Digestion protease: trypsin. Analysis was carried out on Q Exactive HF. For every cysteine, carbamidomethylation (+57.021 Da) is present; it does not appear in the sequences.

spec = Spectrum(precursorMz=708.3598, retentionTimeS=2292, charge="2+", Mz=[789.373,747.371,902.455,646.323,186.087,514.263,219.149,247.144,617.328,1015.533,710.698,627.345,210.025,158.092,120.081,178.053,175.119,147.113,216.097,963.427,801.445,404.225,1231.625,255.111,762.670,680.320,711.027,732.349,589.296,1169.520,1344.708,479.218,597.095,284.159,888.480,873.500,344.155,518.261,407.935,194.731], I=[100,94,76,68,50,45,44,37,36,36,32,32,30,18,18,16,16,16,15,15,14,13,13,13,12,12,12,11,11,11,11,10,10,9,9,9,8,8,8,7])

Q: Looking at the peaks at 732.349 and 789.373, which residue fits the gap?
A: The gap is 57.024, which matches glycine (G), residue mass 57.021.

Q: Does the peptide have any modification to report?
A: No, none.

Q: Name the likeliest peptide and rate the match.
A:
#1 NASQLIGDDQNIK (confidence 0.99)

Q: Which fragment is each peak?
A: 147.113: y1 | 617.328: y5 | 732.349: y6 | 789.373: y7 | 902.455: y8 | 1015.533: y9 | 186.087: b2 | 514.263: b5 | 627.345: b6 | 255.111: b3-H2O | 158.092: a2 | 216.097: int. SQ

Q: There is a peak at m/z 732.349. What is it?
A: It is y6 at m/z 732.349: the last 6 residues (DDQNIK), charge 1+.